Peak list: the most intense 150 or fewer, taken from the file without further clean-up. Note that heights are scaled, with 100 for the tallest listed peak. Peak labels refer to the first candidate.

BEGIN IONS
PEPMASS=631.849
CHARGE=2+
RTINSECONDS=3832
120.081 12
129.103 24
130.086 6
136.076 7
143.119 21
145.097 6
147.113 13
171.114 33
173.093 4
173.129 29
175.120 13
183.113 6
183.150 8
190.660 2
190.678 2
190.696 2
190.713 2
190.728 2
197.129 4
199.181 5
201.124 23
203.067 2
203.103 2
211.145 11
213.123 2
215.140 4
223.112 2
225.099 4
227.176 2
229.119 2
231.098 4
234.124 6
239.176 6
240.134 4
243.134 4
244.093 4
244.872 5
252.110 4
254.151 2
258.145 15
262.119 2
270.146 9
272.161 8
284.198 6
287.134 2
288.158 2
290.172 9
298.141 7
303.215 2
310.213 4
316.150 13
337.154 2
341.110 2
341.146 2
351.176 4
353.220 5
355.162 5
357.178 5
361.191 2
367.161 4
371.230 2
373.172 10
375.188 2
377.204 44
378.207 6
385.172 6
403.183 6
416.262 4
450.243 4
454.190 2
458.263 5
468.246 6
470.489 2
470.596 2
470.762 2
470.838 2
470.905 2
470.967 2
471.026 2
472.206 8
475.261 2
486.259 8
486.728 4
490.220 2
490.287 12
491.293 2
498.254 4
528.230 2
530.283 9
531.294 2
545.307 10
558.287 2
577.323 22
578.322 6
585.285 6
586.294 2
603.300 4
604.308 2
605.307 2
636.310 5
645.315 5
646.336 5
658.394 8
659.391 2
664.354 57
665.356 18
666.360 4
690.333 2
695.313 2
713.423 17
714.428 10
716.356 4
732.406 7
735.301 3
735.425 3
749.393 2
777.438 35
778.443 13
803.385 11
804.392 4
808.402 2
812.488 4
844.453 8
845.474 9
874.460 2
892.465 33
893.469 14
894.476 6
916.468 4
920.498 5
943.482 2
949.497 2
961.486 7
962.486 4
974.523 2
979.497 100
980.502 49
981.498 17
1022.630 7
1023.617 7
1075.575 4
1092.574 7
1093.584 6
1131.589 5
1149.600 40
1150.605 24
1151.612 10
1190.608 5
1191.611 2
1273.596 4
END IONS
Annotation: 129.103: y1-H2O, 130.086: y1-NH3, 143.119: a2, 147.113: y1, 171.114: b2, 173.129: int(IS-CO), 183.113: int(IS-H2O), 201.124: int(IS), 203.067: int(SD), 203.103: int(SE(+14.02)-CO), 229.119: int(DI), 231.098: int(SE(+14.02)), 240.134: int(GIS-H2O), 258.145: int(GIS), 270.146: int(ISS-H2O), 272.161: y2-H2O, 284.198: b3, 288.158: int(ISS), 290.172: y2, 298.141: int(ISD-H2O), 316.150: int(ISD), 353.220: b4-H2O, 371.230: b4, 373.172: int(GISD), 375.188: int(SSLS), 377.204: y3, 378.207: y3 M+1, 403.183: int(SDIS), 458.263: a5, 468.246: b5-H2O, 486.259: b5, 490.287: y4, 491.293: y4 M+1, 577.323: y5, 578.322: y5 M+1, 646.336: y6-H2O, 664.354: y6, 665.356: y6 M+1, 666.360: y6 M+2, 777.438: y7, 778.443: y7 M+1, 874.460: y8-H2O, 892.465: y8, 893.469: y8 M+1, 894.476: y8 M+2, 961.486: y9-H2O, 962.486: y9-H2O M+1, 979.497: y9, 980.502: y9 M+1, 981.498: y9 M+2, 1092.574: y10, 1093.584: y10 M+1, 1131.589: y11-H2O, 1149.600: y11, 1150.605: y11 M+1, 1151.612: y11 M+2
Ranked matches:
* IGISDISSLSE(+14.02)K (0.90)
Modifications: methylation on E11
Formula: C54H95N13O21
Matched intensity: 67%
Bonds covered: 11 of 11
Protein: Telomere-associated protein RIF1 (RIF1, Q5UIP0)
Position in protein: 1700-1711
Observed mass: 1261.683 Da
Order not fixed by the main ion series: none

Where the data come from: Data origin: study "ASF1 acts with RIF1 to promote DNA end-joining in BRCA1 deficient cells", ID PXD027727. organism=Homo sapiens. Experimental condition: strain: HEK293T; material: cells; genotype: SFB tag knock-in at endogenous RIF1 N-terminus; treatment: bait: SFB-RIF1; extract: chromatin fraction, tandem affinity purification. Digest: trypsin. MS2 spectra: HCD, acquired on Q Exactive HF.